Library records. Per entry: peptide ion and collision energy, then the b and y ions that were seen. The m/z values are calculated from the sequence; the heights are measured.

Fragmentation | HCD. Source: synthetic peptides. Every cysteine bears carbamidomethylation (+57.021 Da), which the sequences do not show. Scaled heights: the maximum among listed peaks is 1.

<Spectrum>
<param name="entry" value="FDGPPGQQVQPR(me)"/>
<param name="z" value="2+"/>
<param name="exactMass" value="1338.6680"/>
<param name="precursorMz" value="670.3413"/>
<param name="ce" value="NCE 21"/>
<mz_values>189.135 263.103 286.187 320.124 414.246 417.177 462.257 510.783 513.314 514.230 539.294 571.251 596.807 641.373 699.310 769.432 826.453 827.368 923.506 926.437 1020.559 1054.495 1077.580</mz_values>
<intensity_values>0.010 0.020 0.280 0.030 0.160 0.070 0.010 0.640 0.090 0.030 1.000 0.020 0.070 0.140 0.070 0.040 0.070 0.030 0.250 0.060 0.010 0.150 0.020</intensity_values>
<label>"y1" "b2" "y2" "b3" "y3" "b4" "y8^2+" "y9^2+" "y4" "b5" "y10^2+" "b6" "y11^2+" "y5" "b7" "y6" "y7" "b8" "y8" "b9" "y9" "b10" "y10"</label>
</Spectrum>

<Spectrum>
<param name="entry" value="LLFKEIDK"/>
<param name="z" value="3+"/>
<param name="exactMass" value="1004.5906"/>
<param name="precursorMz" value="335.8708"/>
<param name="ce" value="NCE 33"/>
<mz_values>147.113 227.175 262.140 316.684 375.224 390.219 504.266 631.381 632.361 779.430</mz_values>
<intensity_values>0.830 0.170 1.000 0.090 0.510 0.130 0.850 0.030 0.740 0.340</intensity_values>
<label>"y1" "b2" "y2" "y5^2+" "y3" "y6^2+" "y4" "b5" "y5" "y6"</label>
</Spectrum>

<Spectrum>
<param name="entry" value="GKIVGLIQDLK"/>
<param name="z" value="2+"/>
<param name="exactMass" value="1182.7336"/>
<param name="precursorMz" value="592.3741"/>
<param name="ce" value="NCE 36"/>
<mz_values>147.113 186.124 299.208 443.274 455.298 499.816 563.863 568.382 616.366 885.540 998.624 1037.635</mz_values>
<intensity_values>0.450 0.960 0.580 0.050 0.050 0.020 0.090 0.220 1.000 0.830 0.640 0.050</intensity_values>
<label>"y1" "b2" "b3" "y8^2+" "b5" "y9^2+" "y10^2+" "b6" "y5" "y8" "y9" "b10"</label>
</Spectrum>

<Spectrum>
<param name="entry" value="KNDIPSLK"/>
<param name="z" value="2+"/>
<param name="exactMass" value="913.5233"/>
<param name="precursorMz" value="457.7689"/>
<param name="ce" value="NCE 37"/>
<mz_values>147.113 243.145 260.197 347.229 358.172 444.282 471.256 557.366 655.341 672.393 768.425 786.436</mz_values>
<intensity_values>0.410 0.060 0.210 0.130 0.100 1.000 0.170 0.150 0.100 0.070 0.030 0.160</intensity_values>
<label>"y1" "b2" "y2" "y3" "b3" "y4" "b4" "y5" "b6" "y6" "b7" "y7"</label>
</Spectrum>

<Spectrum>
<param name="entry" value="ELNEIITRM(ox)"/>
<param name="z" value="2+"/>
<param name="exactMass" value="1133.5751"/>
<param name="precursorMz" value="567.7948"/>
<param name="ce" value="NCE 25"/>
<mz_values>166.053 243.134 322.154 357.177 423.202 446.731 486.219 503.273 536.286 599.304 649.370 712.388 778.413 892.456 969.536</mz_values>
<intensity_values>0.100 0.130 0.130 0.150 0.500 0.080 0.160 0.020 1.000 0.070 0.420 0.020 0.150 0.260 0.040</intensity_values>
<label>"y1" "b2" "y2" "b3" "y3" "y7^2+" "b4" "y8^2+" "y4" "b5" "y5" "b6" "y6" "y7" "b8"</label>
</Spectrum>

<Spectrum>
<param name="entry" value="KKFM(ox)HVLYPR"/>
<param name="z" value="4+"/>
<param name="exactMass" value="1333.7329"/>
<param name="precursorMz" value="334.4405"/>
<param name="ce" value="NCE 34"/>
<mz_values>129.102 136.589 175.119 272.172 344.684 394.218 435.235 450.760 548.319 688.360</mz_values>
<intensity_values>0.160 0.070 0.620 1.000 0.100 0.100 0.240 0.010 0.050 0.030</intensity_values>
<label>"b2^2+" "y2^2+" "y1" "y2" "b5^2+" "b6^2+" "y3" "b7^2+" "y4" "b5"</label>
</Spectrum>

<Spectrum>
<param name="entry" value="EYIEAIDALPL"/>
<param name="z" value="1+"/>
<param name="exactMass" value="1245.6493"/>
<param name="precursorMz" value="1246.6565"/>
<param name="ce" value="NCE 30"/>
<mz_values>229.155 293.113 406.197 535.240 606.277 719.361 834.388 905.425 1115.562</mz_values>
<intensity_values>0.360 0.570 0.680 0.330 1.000 0.410 0.470 0.520 0.110</intensity_values>
<label>"y2" "b2" "b3" "b4" "b5" "b6" "b7" "b8" "b10"</label>
</Spectrum>

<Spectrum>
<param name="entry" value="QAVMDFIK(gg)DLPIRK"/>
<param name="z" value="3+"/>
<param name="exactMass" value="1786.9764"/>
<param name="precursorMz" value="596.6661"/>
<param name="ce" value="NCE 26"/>
<mz_values>147.113 200.103 257.179 299.171 303.214 313.721 371.235 492.303 513.351 548.846 622.380 626.435 679.893 692.307 741.462 745.413 794.948 830.466 983.600</mz_values>
<intensity_values>0.040 0.120 0.050 0.070 0.030 0.090 0.020 0.190 0.470 0.140 0.280 0.140 0.820 0.030 0.190 1.000 0.730 0.180 0.080</intensity_values>
<label>"y1" "b2" "y4^2+" "b3" "y2" "y5^2+" "y6^2+" "y7^2+" "y4" "y8^2+" "y9^2+" "y5" "y10^2+" "b6" "y6" "y11^2+" "y12^2+" "y13^2+" "y7"</label>
</Spectrum>

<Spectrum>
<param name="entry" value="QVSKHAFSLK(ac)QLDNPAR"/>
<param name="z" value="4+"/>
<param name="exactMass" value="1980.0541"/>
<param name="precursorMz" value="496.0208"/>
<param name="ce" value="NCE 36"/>
<mz_values>172.108 175.119 228.134 229.130 246.156 326.182 343.209 443.233 457.252 499.775 572.279 584.827 585.316 648.857 651.357 685.363 798.426 813.421 885.458 998.542</mz_values>
<intensity_values>0.130 0.410 0.060 0.020 0.130 0.210 0.880 0.020 1.000 0.460 0.910 0.140 0.040 0.040 0.050 0.380 0.020 0.120 0.030 0.190</intensity_values>
<label>"y3^2+" "y1" "b2" "y4^2+" "y2" "b6^2+" "y3" "b8^2+" "y4" "b9^2+" "y5" "b10^2+" "y15^3+" "b11^2+" "b6" "y6" "b7" "y7" "b8" "b9"</label>
</Spectrum>

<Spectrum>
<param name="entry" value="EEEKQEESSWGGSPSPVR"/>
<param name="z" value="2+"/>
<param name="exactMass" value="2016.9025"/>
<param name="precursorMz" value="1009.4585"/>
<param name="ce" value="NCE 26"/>
<mz_values>175.119 259.092 371.240 388.135 516.230 555.325 642.357 644.289 699.378 756.400 773.331 815.895 880.416 902.374 942.479 989.406 1029.511 1076.438 1116.543 1245.586 1319.539 1374.628 1502.687 1647.677 1843.798</mz_values>
<intensity_values>0.220 0.180 0.200 0.130 0.130 0.510 0.120 0.380 0.190 0.710 0.240 0.740 1.000 0.310 0.450 0.120 0.510 0.150 0.810 0.740 0.130 0.850 0.840 0.140 0.170</intensity_values>
<label>"y1" "b2" "y3" "b3" "b4" "y5" "y6" "b5" "y7" "y8" "b6" "y15^2+" "y16^2+" "b7" "y9" "b8" "y10" "b9" "y11" "y12" "b11" "y13" "y14" "b15" "b17"</label>
</Spectrum>